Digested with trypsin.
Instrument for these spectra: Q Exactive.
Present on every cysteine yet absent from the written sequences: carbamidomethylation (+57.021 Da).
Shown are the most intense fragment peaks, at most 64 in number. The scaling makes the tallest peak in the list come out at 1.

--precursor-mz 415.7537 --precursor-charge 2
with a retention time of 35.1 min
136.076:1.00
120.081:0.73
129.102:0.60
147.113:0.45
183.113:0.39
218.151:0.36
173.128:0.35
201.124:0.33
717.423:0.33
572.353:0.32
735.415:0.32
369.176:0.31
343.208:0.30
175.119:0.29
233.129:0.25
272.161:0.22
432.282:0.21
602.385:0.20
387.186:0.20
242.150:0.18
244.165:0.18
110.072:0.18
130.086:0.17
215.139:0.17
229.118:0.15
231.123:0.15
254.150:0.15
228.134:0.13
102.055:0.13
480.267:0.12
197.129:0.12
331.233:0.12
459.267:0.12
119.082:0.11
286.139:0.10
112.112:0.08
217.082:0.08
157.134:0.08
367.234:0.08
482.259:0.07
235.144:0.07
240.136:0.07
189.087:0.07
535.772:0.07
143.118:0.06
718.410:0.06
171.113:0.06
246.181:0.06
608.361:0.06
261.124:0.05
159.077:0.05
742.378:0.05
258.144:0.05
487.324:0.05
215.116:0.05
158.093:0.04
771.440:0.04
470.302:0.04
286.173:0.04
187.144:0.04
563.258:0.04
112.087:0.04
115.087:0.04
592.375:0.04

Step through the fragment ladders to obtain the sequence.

Precursor m/z = 415.7537, charge = 2+, neutral mass = 829.493 Da.

y series read C-terminus first; origin at water plus a proton (19.018):
y1 147.113: +128.095 = K
y2 218.151: +71.038 = A
y3 331.233: +113.082 = L/I
y4 432.282: +101.049 = T
y6 602.385: +170.103 = a gap that could be A + V, or G + L/I
y7 717.423: +115.038 = D
Remainder from the last y ion to MH+: 113.08 = L/I

Stepping through the b ions from the N-terminus, beginning from a proton (1.007):
b2 229.118: +228.111 = a gap that could be D + L/I, or E + V, or M + P
b3 286.139: +57.021 = G

Given the precursor mass, the b ion at 286.139 and the y ion at 432.282 break bonds that are 113.09 apart: L/I

IDGITLAK is the matched peptide, and its calculated mass is 829.491 Da. Caveat: nothing in these steps tells L from I.

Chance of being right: 99%
What each peak is: {"y1-H2O": 129.102, "y1": 147.113, "y2": 218.151, "a2": 201.124, "y7": 717.423, "internal GIT": 272.161, "y4": 432.282, "y6": 602.385, "internal DGIT": 387.186, "y1-NH3": 130.086, "b2": 229.118, "internal GIT-H2O": 254.150, "y3": 331.233, "b3": 286.139, "b5-H2O": 482.259, "a3": 258.144}